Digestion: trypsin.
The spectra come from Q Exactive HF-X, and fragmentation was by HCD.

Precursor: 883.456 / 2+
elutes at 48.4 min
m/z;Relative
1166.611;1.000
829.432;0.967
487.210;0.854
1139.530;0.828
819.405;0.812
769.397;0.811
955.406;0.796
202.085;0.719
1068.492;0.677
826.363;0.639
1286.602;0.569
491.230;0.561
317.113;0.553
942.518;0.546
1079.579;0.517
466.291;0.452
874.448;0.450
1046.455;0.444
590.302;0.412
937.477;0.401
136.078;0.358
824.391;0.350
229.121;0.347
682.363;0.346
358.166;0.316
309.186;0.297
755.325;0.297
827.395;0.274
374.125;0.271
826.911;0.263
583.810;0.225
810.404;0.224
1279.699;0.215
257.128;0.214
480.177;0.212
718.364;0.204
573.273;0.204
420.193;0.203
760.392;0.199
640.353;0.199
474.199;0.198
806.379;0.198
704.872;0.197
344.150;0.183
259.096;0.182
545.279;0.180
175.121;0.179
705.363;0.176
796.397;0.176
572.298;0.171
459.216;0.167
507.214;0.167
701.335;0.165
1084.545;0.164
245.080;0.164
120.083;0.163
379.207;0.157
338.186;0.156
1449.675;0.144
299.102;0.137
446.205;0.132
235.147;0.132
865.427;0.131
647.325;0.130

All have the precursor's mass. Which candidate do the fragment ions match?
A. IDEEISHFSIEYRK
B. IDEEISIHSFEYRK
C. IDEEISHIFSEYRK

IDEEISHIFSEYRK, candidate C. The counts of b and y ions that match are 14 for A, 14 for B and 18 for C.

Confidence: very high
Peak identities: {"immonium F": 120.08, "immonium Y": 136.08, "b2": 229.12, "DE internal": 245.08, "EE internal": 259.10, "ISH internal": 338.19, "b3": 358.17, "DEE internal": 374.13, "a4": 459.22, "b4": 487.21, "y9^2": 583.81, "y10^2": 640.35, "y5": 682.36, "y11^2": 704.87, "y12-H2O^2": 760.39, "y12^2": 769.40, "a7": 796.40, "b7-H2O": 806.38, "b13^2": 810.40, "b7": 824.39, "y13^2": 826.91, "y6": 829.43, "prec-H2O^2": 874.45, "b8": 937.48, "y7": 942.52, "y8": 1079.58, "b9": 1084.55, "y9": 1166.61, "y10": 1279.70}